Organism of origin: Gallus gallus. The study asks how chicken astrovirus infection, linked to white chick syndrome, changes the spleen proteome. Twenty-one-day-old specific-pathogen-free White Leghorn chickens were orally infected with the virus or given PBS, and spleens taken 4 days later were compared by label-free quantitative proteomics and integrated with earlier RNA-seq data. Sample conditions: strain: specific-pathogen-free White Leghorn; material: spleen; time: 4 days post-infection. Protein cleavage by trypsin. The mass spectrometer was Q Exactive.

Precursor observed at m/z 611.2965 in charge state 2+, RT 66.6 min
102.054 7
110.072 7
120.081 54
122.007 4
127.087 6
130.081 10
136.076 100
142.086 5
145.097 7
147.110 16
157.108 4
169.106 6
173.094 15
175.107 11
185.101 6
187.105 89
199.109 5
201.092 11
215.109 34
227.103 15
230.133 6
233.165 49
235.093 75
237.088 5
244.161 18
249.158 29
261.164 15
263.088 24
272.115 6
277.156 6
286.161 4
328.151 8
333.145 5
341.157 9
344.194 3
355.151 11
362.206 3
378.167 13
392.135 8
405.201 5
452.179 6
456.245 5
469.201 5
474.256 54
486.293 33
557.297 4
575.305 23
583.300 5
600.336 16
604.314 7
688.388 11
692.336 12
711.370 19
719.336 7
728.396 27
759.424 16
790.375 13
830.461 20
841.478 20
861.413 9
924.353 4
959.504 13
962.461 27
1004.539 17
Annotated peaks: 474.256 = y(4), 575.305 = y(5) +T, 688.388 = y(6) +I, 759.424 = y(7) +A, 830.461 = y(8) +A, 959.504 = y(9) +E, 263.088 = b(2) +C[Methylthio]L, 456.245 = y(4)-H2O, 557.297 = y(5)-H2O, 122.007 = a(1), 235.093 = a(2), 328.151 = int. TPE, 102.054 = imm. E
Match: C[Methylthio]LEAAITPETK
Est. probability: 0.99
Elemental formula: C51H88N12O18S2
Theoretical neutral mass: 1220.5781 Da
Mass error: +0.3 ppm
Intensity explained: 24%
Observed mass: 1220.578 Da